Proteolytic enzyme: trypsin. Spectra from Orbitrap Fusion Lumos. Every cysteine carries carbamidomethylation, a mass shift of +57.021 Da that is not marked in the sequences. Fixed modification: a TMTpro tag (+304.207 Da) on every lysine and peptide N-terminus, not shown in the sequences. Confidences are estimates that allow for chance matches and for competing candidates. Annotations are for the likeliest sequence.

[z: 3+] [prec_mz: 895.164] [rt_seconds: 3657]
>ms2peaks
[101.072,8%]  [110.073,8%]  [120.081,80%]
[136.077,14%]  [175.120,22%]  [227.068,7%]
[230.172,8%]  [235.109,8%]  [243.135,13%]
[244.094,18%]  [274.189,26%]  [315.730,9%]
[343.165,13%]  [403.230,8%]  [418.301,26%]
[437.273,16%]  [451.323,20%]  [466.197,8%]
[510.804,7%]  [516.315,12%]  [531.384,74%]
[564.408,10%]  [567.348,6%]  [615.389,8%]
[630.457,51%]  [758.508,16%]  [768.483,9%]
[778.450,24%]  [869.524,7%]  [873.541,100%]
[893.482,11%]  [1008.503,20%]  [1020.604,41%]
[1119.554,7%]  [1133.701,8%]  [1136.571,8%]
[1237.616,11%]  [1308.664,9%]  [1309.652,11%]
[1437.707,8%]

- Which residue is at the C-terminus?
  R = arginine.

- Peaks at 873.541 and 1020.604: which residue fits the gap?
  The gap amounts to 147.063; the matching residue is phenylalanine (F) at residue mass 147.068.

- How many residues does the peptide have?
  Peptide length = 20 residues.

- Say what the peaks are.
  175.120 y1, 274.189 y2, 403.230 y3, 516.315 y4, 615.389 y5, 778.450 y6, 893.482 y7, 1008.503 y8, 1136.571 y9, 1237.616 y10, 1308.664 y11, 1437.707 y12, 418.301 b1, 531.384 b2, 630.457 b3, 758.508 b4, 873.541 b5, 1020.604 b6, 1133.701 b7, 1119.554 y9-NH3, 243.135 int LE, 244.094 int QD, 343.165 int VQD, 101.072 imm Q, 120.081 imm F, 136.077 imm Y

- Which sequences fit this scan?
  #1 LIVQDFILEATQDDYVLEVR: high

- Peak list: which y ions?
  y1, y2, y3, y4, y5, y6, y7, y8, y9, y10, y11 and y12.

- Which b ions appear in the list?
  b1, b2, b3, b4, b5, b6 and b7.

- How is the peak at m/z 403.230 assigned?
  The peak at m/z 403.230 is the ion y3, which here means the last 3 residues (EVR), charge 1+.

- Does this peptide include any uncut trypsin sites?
  No site was missed.